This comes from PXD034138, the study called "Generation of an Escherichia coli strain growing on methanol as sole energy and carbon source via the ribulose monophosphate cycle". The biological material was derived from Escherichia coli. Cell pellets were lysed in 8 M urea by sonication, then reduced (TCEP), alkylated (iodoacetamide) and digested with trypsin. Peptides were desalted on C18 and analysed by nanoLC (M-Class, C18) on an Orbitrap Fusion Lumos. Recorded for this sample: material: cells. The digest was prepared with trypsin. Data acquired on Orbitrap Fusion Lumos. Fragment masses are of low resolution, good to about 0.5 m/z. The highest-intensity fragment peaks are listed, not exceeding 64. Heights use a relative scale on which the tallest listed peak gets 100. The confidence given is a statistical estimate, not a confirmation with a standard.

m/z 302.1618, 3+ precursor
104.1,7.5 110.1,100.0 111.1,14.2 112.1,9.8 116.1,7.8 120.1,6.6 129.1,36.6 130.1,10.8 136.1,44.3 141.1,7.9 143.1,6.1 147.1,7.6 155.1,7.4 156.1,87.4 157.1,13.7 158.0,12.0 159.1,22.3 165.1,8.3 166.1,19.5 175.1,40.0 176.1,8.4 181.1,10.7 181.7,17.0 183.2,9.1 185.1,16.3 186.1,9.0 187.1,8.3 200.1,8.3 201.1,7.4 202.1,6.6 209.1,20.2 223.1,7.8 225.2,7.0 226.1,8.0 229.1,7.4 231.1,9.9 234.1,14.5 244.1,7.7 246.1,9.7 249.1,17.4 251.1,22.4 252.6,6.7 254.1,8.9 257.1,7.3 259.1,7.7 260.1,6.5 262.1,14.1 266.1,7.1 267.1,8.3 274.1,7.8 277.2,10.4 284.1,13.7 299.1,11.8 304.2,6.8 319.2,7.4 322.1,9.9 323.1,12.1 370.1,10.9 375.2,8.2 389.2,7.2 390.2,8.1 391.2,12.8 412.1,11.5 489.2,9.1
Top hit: NMYIVKH (confidence 80%)
Measured neutral mass: 903.464 Da
Peak annotations: 156.1 = y1, 284.1 = y2, 246.1 = b2, 375.2 = b6^2, 229.1 = b2-NH3, 391.2 = b3-H2O, 104.1 = immonium M, 110.1 = immonium H, 136.1 = immonium Y